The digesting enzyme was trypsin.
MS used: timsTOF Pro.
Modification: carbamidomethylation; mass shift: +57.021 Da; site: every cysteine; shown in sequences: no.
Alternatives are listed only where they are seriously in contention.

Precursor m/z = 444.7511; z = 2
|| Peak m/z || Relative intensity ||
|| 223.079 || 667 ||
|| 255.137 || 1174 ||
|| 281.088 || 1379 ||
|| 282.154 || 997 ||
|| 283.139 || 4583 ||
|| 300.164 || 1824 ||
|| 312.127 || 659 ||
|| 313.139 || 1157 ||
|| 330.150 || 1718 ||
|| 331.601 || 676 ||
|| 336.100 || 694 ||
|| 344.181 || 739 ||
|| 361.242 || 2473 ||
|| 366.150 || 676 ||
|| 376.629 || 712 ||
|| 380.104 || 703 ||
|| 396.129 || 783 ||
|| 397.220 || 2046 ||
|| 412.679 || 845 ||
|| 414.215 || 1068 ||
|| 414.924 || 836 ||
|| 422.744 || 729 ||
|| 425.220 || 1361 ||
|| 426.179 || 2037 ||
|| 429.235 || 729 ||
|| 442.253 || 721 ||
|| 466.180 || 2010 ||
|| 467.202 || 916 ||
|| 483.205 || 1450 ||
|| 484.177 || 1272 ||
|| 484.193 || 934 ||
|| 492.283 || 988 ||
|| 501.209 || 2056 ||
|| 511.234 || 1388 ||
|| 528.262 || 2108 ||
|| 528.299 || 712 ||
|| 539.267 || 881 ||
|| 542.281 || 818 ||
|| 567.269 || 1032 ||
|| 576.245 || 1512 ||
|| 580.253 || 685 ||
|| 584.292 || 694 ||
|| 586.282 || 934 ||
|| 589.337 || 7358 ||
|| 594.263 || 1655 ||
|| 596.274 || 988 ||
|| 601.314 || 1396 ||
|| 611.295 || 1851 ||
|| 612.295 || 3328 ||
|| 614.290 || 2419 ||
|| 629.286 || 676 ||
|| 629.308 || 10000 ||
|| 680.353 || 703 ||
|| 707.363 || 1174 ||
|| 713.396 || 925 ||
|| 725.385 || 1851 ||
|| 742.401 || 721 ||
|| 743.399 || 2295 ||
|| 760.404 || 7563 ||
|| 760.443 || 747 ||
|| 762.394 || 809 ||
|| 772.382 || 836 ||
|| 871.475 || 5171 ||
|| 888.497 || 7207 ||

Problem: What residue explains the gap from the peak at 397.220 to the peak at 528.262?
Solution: They sit 131.042 apart, and that matches methionine (M) (residue mass 131.040).

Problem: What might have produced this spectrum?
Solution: {"KGNPMTIK": 0.99}

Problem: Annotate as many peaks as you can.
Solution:
- y_3+, 361.242
- y_4+, 492.283
- y_5+, 589.337
- y_7+, 760.404
- b_3+, 300.164
- b_4+, 397.220
- b_5+, 528.262
- b_6+, 629.308
- b_7+, 742.401
- b_3-H2O+, 282.154
- b_3-NH3+, 283.139
- b_5-NH3+, 511.234
- b_6-H2O+, 611.295
- a_6+, 601.314
- precursor+, 888.497
- internal PMT, 330.150